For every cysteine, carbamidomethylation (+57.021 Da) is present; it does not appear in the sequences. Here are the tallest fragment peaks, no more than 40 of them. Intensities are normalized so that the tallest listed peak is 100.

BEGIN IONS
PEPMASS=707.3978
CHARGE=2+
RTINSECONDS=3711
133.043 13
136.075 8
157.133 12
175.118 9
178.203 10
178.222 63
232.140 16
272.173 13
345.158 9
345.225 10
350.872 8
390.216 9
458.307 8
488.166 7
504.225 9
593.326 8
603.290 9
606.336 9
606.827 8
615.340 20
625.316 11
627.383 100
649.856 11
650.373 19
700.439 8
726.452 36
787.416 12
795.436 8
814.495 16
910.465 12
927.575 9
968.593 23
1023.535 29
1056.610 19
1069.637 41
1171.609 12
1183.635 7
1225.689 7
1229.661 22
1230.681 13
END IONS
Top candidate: ALCTK[GG]VPELIR
Confidence: 0.99
Molecular formula: C61H108N18O18S
Monoisotopic mass: 1412.7810 Da
Precursor error: +0.1 ppm
Explained intensity: 49%
Backbone bonds with an ion: 6 of 10
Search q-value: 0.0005
From protein: Apoptosis regulator BAX (BAX, Q07812)
Order taken from the database: A1-L2, P7-I10
Matched peaks: 175.118 = y1, 627.383 = y5, 726.452 = y6, 968.593 = y7, 1069.637 = y8, 1229.661 = y9, 615.340 = y9++, 345.158 = b3, 787.416 = b6, 606.336 = y9-H2O++, 606.827 = y9-NH3++, 157.133 = a2, 504.225 = internal CTK[GG], 603.290 = internal CTK[GG]V, 133.043 = imm. C(cam)

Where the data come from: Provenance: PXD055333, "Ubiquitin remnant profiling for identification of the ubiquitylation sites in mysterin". This sample is of Homo sapiens origin. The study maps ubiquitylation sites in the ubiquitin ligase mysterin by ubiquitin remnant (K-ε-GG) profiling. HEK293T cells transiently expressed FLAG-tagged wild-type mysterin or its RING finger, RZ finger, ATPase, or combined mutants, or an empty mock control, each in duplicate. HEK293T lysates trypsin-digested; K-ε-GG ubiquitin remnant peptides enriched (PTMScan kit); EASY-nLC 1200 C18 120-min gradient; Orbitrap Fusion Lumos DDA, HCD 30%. Recorded for this sample: strain: HEK293T; material: cells; extract: K-ε-GG ubiquitin remnant peptide enrichment. Digestion enzyme: trypsin. The measurements used Orbitrap Fusion Lumos as the mass spectrometer and HCD for fragmentation.